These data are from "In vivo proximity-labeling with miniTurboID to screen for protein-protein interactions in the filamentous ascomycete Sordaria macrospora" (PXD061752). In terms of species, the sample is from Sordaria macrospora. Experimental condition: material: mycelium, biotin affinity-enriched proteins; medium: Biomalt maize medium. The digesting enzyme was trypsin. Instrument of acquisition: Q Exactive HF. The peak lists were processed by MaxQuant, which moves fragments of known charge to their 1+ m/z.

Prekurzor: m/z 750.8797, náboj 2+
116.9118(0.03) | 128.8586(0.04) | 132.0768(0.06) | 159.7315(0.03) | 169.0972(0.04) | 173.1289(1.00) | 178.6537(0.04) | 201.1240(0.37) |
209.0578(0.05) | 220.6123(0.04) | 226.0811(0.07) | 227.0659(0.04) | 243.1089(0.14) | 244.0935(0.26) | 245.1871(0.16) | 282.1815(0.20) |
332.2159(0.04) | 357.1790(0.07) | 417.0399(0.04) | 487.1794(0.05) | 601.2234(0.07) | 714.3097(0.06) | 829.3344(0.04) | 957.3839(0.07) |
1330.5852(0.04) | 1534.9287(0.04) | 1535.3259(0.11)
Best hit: NQDENIDQLVSIL 99%
PTMs: none
Molecular formula: C63H105N17O25
Share of listed intensity explained: 24%
Protein: Uncharacterized protein (SMACR_05559, A0A8S8ZTV1)
Observed mass: 1499.745 Da
Annotated peaks:
m/z 226.08: b2-NH3
m/z 243.11: b2
m/z 245.19: y2
m/z 332.22: y3
m/z 357.18: internal ENI
m/z 487.18: b4
m/z 601.22: b5
m/z 714.31: b6
m/z 829.33: b7
m/z 957.38: b8